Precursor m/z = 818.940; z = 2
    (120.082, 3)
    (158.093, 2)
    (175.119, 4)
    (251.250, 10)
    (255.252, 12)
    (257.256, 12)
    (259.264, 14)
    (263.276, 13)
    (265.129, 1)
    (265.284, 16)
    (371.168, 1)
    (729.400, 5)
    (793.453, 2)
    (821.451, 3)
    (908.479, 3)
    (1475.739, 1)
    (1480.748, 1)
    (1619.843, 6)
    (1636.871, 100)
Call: [+304.2071]-QNFVDQQGQLR, probability 90%
Matched intensity: 56%; Protein match: Carnitine O-acetyltransferase (Crat, G3IL47); Protein positions: 127-137; Observed mass: 1635.865 Da
Peak identities: {"1636.871": "prec", "729.400": "y6", "175.119": "y1", "908.479": "b5", "120.082": "imm. F", "158.093": "y1-NH3", "793.453": "b4"}

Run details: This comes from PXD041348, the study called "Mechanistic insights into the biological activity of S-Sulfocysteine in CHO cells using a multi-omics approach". The sample derives from Cricetulus griseus. Conditions of this sample: run type: fraction series; strain: CHO-K1 GS; material: cells; extract: tryptic peptides, high pH reversed-phase fraction; fraction: fraction 2. Protease: trypsin. Data acquired on timsTOF Pro.